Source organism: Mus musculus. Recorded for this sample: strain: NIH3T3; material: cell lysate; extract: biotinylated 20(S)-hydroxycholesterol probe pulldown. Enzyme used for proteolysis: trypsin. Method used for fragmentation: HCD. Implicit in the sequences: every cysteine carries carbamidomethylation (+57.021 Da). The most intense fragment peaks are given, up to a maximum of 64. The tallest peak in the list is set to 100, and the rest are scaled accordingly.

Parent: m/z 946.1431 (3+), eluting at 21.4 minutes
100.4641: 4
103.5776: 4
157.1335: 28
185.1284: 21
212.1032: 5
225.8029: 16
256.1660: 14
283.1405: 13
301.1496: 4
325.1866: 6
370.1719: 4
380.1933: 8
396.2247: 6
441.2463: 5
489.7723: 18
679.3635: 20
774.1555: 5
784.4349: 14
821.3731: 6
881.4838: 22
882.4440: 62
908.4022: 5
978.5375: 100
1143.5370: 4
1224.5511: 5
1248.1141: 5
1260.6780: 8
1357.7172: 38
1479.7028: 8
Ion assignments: 784.4349 -> y7+; 881.4838 -> y8+; 441.2463 -> y8++; 978.5375 -> y9+; 489.7723 -> y9++; 1260.6780 -> y12+; 1357.7172 -> y13+; 679.3635 -> y13++; 185.1284 -> b2+; 256.1660 -> b3+; 1479.7028 -> b15+; 325.1866 -> b4-H2O+; 396.2247 -> b5-H2O+; 157.1335 -> a2+; 283.1405 -> int PGQ; 380.1933 -> int QPPG
Peptide matches: {"AIASASASGPCIHQQPPGQPPPPQLSSR": 0.90}
Modifications: only the fixed ones
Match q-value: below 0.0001
Protein: UDP-galactose translocator (Slc35a2, Q9R0M8)
Location: 347-374
Protein's organism: Mus musculus
Neutral mass: 2835.407 Da